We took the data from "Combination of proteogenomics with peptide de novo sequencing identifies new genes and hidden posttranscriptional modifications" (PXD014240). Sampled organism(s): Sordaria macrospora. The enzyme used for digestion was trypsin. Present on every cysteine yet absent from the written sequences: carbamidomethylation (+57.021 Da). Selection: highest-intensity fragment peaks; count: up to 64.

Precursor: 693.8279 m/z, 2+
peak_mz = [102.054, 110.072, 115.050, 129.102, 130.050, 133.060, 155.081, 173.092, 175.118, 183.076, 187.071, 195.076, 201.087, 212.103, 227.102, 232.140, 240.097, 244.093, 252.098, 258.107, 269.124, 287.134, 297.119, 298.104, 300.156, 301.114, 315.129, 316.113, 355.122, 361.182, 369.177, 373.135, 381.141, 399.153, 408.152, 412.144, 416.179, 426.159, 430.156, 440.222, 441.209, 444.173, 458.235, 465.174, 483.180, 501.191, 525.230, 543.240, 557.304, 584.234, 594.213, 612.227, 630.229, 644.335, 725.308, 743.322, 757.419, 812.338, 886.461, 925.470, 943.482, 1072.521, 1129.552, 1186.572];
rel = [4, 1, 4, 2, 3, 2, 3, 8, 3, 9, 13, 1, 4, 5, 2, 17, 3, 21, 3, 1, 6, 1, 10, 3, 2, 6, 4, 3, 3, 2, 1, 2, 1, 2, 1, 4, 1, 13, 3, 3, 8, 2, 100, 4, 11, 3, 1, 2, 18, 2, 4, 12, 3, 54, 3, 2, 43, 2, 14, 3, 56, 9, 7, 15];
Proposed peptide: EAGGEGELSVPEGR (0.99)
PTMs: none | Formula: C56H91N17O24 | Error: -0.7 ppm | Matched intensity: 90% | Backbone bonds with an ion: 12 of 13 | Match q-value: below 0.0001 | Source protein: Protein BZZ1 (SMACR_03228, A0A8S8ZU97) | Species: Sordaria macrospora | Termini: one end was not made by the enzyme | Residues the ladder does not order: E1-A2
Peak identities: 102.054 (a1+), 115.050 (int. GG), 173.092 (a2+), 175.118 (y1+), 183.076 (b2-H2O+), 187.071 (int. GE), 201.087 (b2+), 227.102 (int. PE), 232.140 (y2+), 240.097 (b3-H2O+), 244.093 (int. GGE), 258.107 (b3+), 287.134 (a4+), 297.119 (b4-H2O+), 298.104 (int. EGE-H2O), 300.156 (int. GEL), 301.114 (int. GGEG), 315.129 (b4+), 316.113 (int. EGE), 361.182 (y3+), 373.135 (int. GEGE), 416.179 (a5+), 426.159 (b5-H2O+), 440.222 (y4-H2O+), 441.209 (y4-NH3+), 444.173 (b5+), 458.235 (y4+), 483.180 (b6-H2O+), 501.191 (b6+), 557.304 (y5+), 612.227 (b7-H2O+), 644.335 (y6+), 725.308 (b8-H2O+), 743.322 (b8+), 757.419 (y7+), 812.338 (b9-H2O+), 886.461 (y8+), 925.470 (y9-H2O+), 943.482 (y9+), 1072.521 (y10+), 1129.552 (y11+), 1186.572 (y12+)